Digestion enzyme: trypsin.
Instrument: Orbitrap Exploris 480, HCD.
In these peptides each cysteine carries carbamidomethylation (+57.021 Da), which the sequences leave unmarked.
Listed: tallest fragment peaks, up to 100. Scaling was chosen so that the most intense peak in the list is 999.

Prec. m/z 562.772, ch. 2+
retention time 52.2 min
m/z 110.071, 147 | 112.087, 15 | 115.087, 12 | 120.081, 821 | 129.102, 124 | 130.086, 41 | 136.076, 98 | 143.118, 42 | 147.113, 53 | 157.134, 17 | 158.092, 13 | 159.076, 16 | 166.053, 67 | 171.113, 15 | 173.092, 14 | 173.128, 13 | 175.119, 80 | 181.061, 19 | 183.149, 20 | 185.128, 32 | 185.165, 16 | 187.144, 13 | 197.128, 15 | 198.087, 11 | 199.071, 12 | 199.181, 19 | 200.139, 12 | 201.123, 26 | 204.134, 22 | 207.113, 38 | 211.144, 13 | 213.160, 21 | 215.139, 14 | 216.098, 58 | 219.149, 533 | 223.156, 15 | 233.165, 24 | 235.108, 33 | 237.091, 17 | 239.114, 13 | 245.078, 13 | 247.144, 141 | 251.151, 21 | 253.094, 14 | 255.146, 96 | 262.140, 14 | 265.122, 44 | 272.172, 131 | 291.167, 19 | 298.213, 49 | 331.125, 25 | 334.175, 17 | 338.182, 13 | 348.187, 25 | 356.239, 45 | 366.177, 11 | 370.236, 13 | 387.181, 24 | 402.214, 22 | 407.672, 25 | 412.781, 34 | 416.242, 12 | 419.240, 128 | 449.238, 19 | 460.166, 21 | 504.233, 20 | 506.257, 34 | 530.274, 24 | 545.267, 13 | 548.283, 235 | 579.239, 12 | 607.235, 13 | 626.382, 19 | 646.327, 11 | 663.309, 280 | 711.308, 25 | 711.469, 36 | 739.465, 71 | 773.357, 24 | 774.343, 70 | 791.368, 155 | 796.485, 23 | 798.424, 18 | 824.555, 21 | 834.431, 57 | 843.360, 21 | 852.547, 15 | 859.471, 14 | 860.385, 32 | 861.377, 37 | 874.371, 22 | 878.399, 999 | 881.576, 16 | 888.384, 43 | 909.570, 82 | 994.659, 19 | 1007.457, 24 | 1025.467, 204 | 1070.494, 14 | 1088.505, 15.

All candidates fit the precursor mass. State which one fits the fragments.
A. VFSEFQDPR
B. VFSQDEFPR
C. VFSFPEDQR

Option B. b and y ions matched in the spectrum: 7 for A, 10 for B and 6 for C.

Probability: 0.99
Labelled peaks:
y1+	175.119
y2+	272.172
y3+	419.240
y4+	548.283
y5+	663.309
y6+	791.368
y7+	878.399
y8+	1025.467
b2+	247.144
b3+	334.175
y1-NH3+	158.092
y2-NH3+	255.146
y3-NH3+	402.214
y4-H2O+	530.274
y6-H2O+	773.357
y6-NH3+	774.343
y6-H2O++	387.181
y7-H2O+	860.385
y7-NH3+	861.377
y8-H2O+	1007.457
y8-H2O++	504.233
a2+	219.149
int(SQ-H2O)	198.087
int(FS-CO)	207.113
int(SQ)	216.098
int(FS)	235.108
int(DE)	245.078
int(SQD)	331.125
int(SQDE)	460.166
immonium R-NH3	112.087
immonium F	120.081